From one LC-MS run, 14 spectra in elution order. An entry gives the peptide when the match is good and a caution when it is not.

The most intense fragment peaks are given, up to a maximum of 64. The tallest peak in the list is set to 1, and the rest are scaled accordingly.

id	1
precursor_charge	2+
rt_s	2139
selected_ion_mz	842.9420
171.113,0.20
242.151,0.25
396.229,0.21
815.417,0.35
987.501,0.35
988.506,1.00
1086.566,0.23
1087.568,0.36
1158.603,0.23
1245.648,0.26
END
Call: GLAAGASAVTAPSTHFAR 0.90
Theoretical neutral mass: 1683.8693 Da | Intensity explained: 40% | Stretches of unproven order: G1-L2, A4-A8, T10-A11, P12-R18
Peak identities: b2 at 171.113, b3 at 242.151, y7 at 815.417, y9 at 987.501, y10 at 1086.566

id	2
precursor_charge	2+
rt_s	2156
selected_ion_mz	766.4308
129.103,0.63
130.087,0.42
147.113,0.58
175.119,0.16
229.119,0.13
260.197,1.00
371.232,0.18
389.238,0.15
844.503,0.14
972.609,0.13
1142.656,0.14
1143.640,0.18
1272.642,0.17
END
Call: SGLNGMKDKLVELK 0.90
Theoretical neutral mass: 1530.8440 Da | Intensity explained: 96% | Stretches of unproven order: S1-M6, D8-V11
Peak identities: y1-H2O at 129.103, y1-NH3 at 130.087, y1 at 147.113, int. VE at 229.119, y2 at 260.197, y3-H2O at 371.232, y3 at 389.238, y7 at 844.503, y8 at 972.609, y10-H2O at 1142.656, b11 at 1143.640, b12 at 1272.642

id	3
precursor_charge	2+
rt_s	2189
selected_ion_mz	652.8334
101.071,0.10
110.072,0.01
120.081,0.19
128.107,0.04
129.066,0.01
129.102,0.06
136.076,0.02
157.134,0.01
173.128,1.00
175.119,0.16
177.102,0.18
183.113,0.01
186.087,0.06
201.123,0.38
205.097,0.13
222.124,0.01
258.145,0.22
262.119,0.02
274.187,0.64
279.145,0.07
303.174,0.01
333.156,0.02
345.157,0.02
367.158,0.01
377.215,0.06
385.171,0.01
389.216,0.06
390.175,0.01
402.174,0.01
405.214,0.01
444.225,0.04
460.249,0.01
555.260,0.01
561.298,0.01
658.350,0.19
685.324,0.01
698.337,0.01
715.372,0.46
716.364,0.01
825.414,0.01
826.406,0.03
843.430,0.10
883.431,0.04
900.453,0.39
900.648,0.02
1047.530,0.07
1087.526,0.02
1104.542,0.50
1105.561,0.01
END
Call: TVGFGQGPTADVR 0.99
Theoretical neutral mass: 1303.6521 Da | Intensity explained: 92% | Stretches of unproven order: T1-V2
Peak identities: immonium Q at 101.071, immonium F at 120.081, a2 at 173.128, y1 at 175.119, int. GF-CO at 177.102, b2-H2O at 183.113, int. GQ at 186.087, b2 at 201.123, int. GF at 205.097, b3 at 258.145, int. GFG at 262.119, y2 at 274.187, int. FGQ at 333.156, int. PTAD at 385.171, y3 at 389.216, int. GFGQ at 390.175, b4 at 405.214, b5-H2O at 444.225, y4 at 460.249, y5 at 561.298, y6 at 658.350, y7 at 715.372, y8-H2O at 825.414, y8-NH3 at 826.406, y8 at 843.430, y9-NH3 at 883.431, y9 at 900.453, y10 at 1047.530, y11-NH3 at 1087.526, y11 at 1104.542

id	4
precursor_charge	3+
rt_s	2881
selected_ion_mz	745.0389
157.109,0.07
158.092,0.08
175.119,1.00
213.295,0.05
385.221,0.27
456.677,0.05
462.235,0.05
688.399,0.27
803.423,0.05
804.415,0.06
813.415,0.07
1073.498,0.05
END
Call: RLDELGESSRESADLLTADR 0.90
Theoretical neutral mass: 2232.0982 Da | Intensity explained: 92% | Stretches of unproven order: R1-D3, E4-E7, S8-A13, T17-D19
Peak identities: y1-H2O at 157.109, y1-NH3 at 158.092, y1 at 175.119, b3 at 385.221, y4 at 462.235, y6 at 688.399, y7 at 803.423, b7 at 813.415, y10-NH3 at 1073.498

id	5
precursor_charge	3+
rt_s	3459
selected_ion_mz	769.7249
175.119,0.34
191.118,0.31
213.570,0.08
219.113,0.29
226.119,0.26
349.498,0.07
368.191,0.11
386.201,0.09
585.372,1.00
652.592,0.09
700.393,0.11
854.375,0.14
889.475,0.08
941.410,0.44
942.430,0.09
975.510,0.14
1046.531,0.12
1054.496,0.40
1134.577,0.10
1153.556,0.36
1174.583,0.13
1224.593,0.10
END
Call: FATDAGLRGDAVSASSTDPLTVR 0.90
Theoretical neutral mass: 2306.1503 Da | Intensity explained: 48% | Stretches of unproven order: F1-A2, T3-V12, S13-A14, S15-T17, P19-V22
Peak identities: y1 at 175.119, a2 at 191.118, b2 at 219.113, y5 at 585.372, y6 at 700.393, y9 at 975.510, b12 at 1174.583

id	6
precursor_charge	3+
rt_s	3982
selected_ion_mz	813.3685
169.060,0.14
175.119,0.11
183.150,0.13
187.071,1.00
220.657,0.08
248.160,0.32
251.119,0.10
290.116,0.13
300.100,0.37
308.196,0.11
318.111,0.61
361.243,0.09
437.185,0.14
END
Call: EGMFPPIVM(ox)DEERDDEGNITK 0.60
Peak identities: b2-H2O at 169.060, b2 at 187.071, y2 at 248.160, a3 at 290.116, b3-H2O at 300.100, int. PPI at 308.196, b3 at 318.111, y3 at 361.243

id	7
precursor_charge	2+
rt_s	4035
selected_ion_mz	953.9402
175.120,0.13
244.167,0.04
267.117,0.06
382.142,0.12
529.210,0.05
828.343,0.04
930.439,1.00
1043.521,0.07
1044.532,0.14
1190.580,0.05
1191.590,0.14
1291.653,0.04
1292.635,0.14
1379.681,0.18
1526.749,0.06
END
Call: FSM(ox)FSTFIPNSQGAGGSR 0.90
Theoretical neutral mass: 1905.8679 Da | Intensity explained: 63% | Stretches of unproven order: F1-M3, S5-T6, P9-S17
Peak identities: y1 at 175.120, b3 at 382.142, b4 at 529.210, y10 at 930.439, y11 at 1043.521, y12 at 1190.580

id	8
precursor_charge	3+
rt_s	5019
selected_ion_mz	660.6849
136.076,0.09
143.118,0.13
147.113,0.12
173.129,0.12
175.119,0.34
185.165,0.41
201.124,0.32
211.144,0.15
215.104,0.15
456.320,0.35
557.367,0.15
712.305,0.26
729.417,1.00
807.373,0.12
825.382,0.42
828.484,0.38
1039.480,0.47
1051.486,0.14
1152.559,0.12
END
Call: M(ox)KYADSIVDLVGDTPLVK 0.90
Theoretical neutral mass: 1979.0285 Da | Intensity explained: 81% | Stretches of unproven order: M1-S6, V8-D9, G12-D13, P15-V17
Peak identities: immonium Y at 136.076, y1 at 147.113, int. SI-CO at 173.129, int. SI at 201.124, int. PL at 211.144, int. VD at 215.104, y4 at 456.320, y5 at 557.367, b6 at 712.305, y7 at 729.417, b7-H2O at 807.373, b7 at 825.382, y8 at 828.484, b9 at 1039.480, b10 at 1152.559

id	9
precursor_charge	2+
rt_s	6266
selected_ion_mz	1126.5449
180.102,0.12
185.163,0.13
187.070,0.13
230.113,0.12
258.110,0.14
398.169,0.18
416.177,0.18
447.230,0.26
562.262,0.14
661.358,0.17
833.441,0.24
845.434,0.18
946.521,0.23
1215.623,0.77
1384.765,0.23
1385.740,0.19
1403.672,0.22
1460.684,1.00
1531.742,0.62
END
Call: IM(ox)EFALAGGMPC(cam)IGILDSGGAR 0.45; else IM(ox)EFAIAGGMPC(cam)IGILDSGGAR 0.45
Peak identities (best match): y5 at 447.230, y6 at 562.262, y9 at 845.434, y12 at 1215.623, y14 at 1403.672, y15 at 1460.684, y16 at 1531.742

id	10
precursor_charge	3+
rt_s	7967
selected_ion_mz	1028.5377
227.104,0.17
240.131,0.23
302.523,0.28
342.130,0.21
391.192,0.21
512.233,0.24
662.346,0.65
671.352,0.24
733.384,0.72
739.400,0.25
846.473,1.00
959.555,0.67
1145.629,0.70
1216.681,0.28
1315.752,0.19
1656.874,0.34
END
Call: EKLESGIPLGAFGQPEDVAWIIASLASER 0.90
Theoretical neutral mass: 3082.5975 Da | Intensity explained: 92% | Stretches of unproven order: E1-Q14, P15-D17, S24-A26, S27-R29
Peak identities: int. PE at 227.104, b2-H2O at 240.131, int. PED at 342.130, y3 at 391.192, int. PEDVA at 512.233, y6 at 662.346, y7 at 733.384, b7-H2O at 739.400, y8 at 846.473, y9 at 959.555, y10 at 1145.629, y11 at 1216.681, y12 at 1315.752, y15 at 1656.874

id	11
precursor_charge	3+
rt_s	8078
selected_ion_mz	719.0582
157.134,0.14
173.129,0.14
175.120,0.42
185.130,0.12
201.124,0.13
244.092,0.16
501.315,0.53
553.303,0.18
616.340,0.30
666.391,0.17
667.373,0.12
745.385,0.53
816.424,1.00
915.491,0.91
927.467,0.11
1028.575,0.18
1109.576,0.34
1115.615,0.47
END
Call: QTIDLLDQLSIVAEDAALAR 0.90
Theoretical neutral mass: 2154.1532 Da | Intensity explained: 95% | Stretches of unproven order: Q1-L9, A16-A19
Peak identities: int. AL-CO at 157.134, int. LS-CO at 173.129, y1 at 175.120, int. AL at 185.130, int. LS at 201.124, int. DQ at 244.092, y5 at 501.315, b5-H2O at 553.303, y6 at 616.340, b6-NH3 at 667.373, y7 at 745.385, y8 at 816.424, y9 at 915.491, y10 at 1028.575, b10-H2O at 1109.576, y11 at 1115.615

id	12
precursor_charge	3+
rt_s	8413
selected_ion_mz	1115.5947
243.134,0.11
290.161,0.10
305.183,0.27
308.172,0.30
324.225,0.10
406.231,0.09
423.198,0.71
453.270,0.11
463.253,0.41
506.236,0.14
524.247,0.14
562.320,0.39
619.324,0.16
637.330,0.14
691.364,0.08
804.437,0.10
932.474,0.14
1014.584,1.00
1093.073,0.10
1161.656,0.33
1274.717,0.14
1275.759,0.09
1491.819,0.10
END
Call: HGLDTISVTGNVLRDYLTDLFPILEVGTSAK 0.90
Theoretical neutral mass: 3343.7664 Da | Intensity explained: 87% | Stretches of unproven order: H1-L3, S7-L20, P22-I23, S29-K31
Peak identities: int. LE at 243.134, b3-H2O at 290.161, y3 at 305.183, b3 at 308.172, y4 at 406.231, b4 at 423.198, int. PILE at 453.270, y5 at 463.253, b5-H2O at 506.236, b5 at 524.247, y6 at 562.320, b6-H2O at 619.324, b6 at 637.330, y7 at 691.364, y8 at 804.437, y10 at 1014.584, y11 at 1161.656

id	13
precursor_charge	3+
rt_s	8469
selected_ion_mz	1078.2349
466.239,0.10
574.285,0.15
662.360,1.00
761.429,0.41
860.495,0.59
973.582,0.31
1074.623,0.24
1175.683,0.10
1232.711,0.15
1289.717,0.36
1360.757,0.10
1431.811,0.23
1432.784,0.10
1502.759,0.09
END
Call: STATNVEATAVNTIEWLAAGGTTIVVPVYQR 0.90
Theoretical neutral mass: 3231.6776 Da | Intensity explained: 98% | Stretches of unproven order: S1-V6, E7-E15, W16-L17, P27-V28, Y29-R31
Peak identities: y3 at 466.239, b6 at 574.285, y5 at 662.360, y6 at 761.429, y7 at 860.495, y8 at 973.582, y9 at 1074.623, y10 at 1175.683, y11 at 1232.711, y12 at 1289.717, y13 at 1360.757, y14 at 1431.811, b15 at 1502.759

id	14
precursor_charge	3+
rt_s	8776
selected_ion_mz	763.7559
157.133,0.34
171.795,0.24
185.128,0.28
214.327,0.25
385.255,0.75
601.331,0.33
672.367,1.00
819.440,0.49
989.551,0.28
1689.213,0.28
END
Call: ALTYPQLATEVLGLFATDIPR 0.90
Theoretical neutral mass: 2288.2416 Da | Intensity explained: 82% | Stretches of unproven order: A1-L2, T3-L12, G13-L14, T17-D18, I19-R21
Peak identities: a2 at 157.133, b2 at 185.128, y3 at 385.255, y5 at 601.331, y6 at 672.367, y7 at 819.440, y9 at 989.551

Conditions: The sample was prepared from Microbacterium sp. Sample conditions: strain: HG3. Digestion of the proteins employed trypsin. Instrument = Q Exactive HF.